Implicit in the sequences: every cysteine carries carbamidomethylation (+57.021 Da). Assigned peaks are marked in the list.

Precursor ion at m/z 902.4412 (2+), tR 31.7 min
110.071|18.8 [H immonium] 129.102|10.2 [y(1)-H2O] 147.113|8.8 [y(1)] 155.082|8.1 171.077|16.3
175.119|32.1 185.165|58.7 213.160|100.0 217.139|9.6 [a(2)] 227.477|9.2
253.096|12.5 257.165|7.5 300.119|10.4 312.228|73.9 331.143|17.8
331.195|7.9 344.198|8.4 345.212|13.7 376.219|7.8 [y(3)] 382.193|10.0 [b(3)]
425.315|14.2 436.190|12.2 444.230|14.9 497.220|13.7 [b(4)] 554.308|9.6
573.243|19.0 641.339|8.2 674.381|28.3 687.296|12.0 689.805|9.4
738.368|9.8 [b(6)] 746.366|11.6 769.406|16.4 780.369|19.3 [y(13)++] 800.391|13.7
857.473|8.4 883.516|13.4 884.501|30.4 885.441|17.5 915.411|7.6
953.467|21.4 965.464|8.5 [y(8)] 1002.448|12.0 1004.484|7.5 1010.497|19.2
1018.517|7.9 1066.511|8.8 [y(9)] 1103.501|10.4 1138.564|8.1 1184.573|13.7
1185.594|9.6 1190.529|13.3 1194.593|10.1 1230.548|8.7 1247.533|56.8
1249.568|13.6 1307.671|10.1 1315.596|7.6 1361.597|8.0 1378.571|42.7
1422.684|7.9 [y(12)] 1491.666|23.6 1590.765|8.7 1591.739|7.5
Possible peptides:
1. IMHDIQTSEEMLTQK: high
PTMs: none | Calculated monoisotopic mass: 1802.8543 Da | Mass error: +7.5 ppm | Intensity explained: 12% | Backbone bonds with an ion: 7 of 14 | From protein: IKBKB interacting protein (IKBIP, A0AAA9RXF3)
Probably co-isolated: VIVLMGSTSDLNHCEK, 2+, precursor 901.94. Ions: 213.160 [b(2)], 312.228 [b(3)], 425.315 [b(4)], 436.190 [y(3)], 573.243 [y(4)], 1247.533 [y(11)], 1378.571 [y(12)], 1491.666 [y(13)]

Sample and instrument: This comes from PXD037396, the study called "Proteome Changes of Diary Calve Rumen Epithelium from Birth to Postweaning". Material from Bos taurus was analysed. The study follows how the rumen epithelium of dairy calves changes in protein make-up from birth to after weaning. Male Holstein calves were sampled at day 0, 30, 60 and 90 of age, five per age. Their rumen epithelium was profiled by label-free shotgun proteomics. Recorded for this sample: strain: Holstein; material: rumen epithelium. Protease for the digest: trypsin. Run on Q Exactive HF, fragmented with HCD.